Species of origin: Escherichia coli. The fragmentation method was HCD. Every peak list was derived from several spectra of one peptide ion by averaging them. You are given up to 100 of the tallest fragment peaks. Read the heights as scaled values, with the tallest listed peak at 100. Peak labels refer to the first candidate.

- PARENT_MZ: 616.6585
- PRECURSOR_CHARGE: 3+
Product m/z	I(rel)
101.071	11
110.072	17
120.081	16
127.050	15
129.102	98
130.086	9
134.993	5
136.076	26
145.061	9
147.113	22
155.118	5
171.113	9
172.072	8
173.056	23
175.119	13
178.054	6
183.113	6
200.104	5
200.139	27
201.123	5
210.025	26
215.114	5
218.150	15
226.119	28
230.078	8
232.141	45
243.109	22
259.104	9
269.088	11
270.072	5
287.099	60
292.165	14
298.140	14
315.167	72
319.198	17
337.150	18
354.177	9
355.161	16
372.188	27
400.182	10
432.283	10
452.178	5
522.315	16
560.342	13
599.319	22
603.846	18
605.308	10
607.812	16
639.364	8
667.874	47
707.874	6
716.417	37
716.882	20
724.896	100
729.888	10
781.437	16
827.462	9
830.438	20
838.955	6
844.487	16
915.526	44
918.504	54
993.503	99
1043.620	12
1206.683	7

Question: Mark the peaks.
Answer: 147.113 [y1 +K] | 218.150 [y2 +A] | 319.198 [y3 +T] | 432.283 [y4 +L] | 560.342 [y5 +Q] | 844.487 [y8 +QGV] | 915.526 [y9 +A] | 1043.620 [y10 +K] | 522.315 [y10++] | 1206.683 [y11 +Y] | 603.846 [y11++] | 639.364 [y12++ +A] | 667.874 [y13++ +G] | 724.896 [y14++ +N] | 781.437 [y15++ +I] | 173.056 [b2 +GD] | 287.099 [b3 +N] | 400.182 [b4 +I] | 129.102 [y1-H2O] | 130.086 [y1-NH3] | 200.139 [y2-H2O] | 201.123 [y2-NH3] | 827.462 [y8-NH3] | 269.088 [b3-H2O] | 270.072 [b3-NH3] | 145.061 [a2] | 259.104 [a3] | 372.188 [a4] | 172.072 [int. NG] | 200.104 [int. AQ] | 230.078 [int. DN] | 243.109 [int. NGA] | 292.165 [int. YK] | 101.071 [Imm-Q] | 136.076 [Imm-Y]

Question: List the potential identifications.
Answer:
1. GDNINGAYKAQGVQLTAK [99%]

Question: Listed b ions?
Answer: b2, b3 and b4.

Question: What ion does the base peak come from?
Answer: The annotation at m/z 724.896 is y14++, which stands for the last 14 residues (NGAYKAQGVQLTAK), charge 2+.

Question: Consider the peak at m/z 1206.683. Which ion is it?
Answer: The m/z 1206.683 peak is y11, meaning the last 11 residues (YKAQGVQLTAK), charge 1+.